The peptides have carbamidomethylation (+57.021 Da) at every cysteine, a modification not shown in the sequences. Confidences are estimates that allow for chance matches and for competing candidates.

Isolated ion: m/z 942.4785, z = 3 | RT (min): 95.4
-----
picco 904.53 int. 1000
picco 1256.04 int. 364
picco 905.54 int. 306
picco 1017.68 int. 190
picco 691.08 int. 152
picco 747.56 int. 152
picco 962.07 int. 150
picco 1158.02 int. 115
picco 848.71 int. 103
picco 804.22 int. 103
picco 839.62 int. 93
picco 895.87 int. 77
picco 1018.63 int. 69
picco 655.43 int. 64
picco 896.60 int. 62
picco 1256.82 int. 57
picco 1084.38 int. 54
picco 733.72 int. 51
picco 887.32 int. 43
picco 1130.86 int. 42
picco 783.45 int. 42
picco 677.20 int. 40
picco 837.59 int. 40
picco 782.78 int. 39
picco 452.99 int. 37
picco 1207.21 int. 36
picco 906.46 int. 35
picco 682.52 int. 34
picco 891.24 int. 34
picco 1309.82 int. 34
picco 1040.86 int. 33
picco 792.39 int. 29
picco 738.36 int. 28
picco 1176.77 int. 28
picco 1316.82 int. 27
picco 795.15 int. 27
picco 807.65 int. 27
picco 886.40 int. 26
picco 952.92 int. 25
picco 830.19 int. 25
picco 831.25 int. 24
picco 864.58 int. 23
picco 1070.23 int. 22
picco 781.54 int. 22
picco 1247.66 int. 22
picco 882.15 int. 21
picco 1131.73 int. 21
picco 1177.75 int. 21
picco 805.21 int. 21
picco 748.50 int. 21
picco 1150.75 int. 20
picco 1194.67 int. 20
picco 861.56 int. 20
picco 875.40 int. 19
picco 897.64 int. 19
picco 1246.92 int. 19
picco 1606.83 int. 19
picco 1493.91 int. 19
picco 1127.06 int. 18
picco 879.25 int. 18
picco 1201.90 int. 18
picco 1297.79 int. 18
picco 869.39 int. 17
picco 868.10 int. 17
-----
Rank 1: DSIPVFSSQHPNSIDAIIPFNDNLGK (very high, 99%)
Chemical formula: C126H193N33O41 | Theoretical neutral mass: 2824.4032 Da | Bonds covered: 10 of 25 | Protein match: Uncharacterized protein (mhp565, Q5ZZZ2) | Taxon: Mesomycoplasma hyopneumoniae | Neutral mass: 2824.414 Da
Interpreted peaks:
  452.99 y8 2+
  655.43 b12 2+
  804.22 b15-H2O 2+
  839.62 b16-H2O 2+
  848.71 b16 2+
  864.58 y16 2+
  904.53 y8
  905.54 y8 iso1
  1017.68 y9
  1018.63 y9 iso1
  1040.86 y19 2+
  1130.86 y10
  1131.73 y10 iso1
  1158.02 y21 2+
  1207.21 y22 2+
  1256.04 y23 2+
  1309.82 b12
  1316.82 y12

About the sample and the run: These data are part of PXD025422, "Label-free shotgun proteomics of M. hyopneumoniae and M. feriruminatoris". Species in the dataset: Mesomycoplasma hyopneumoniae 232 and Mycoplasma feriruminatoris. The sample: strain: 232; material: cells; medium: Hayflick medium without glucose with 0.5% sodium pyruvate; time: 48 h growth. The proteins had been digested by trypsin. Setup: LTQ Orbitrap Velos, CID. Low-resolution MS/MS; allow 0.5 m/z on fragment masses.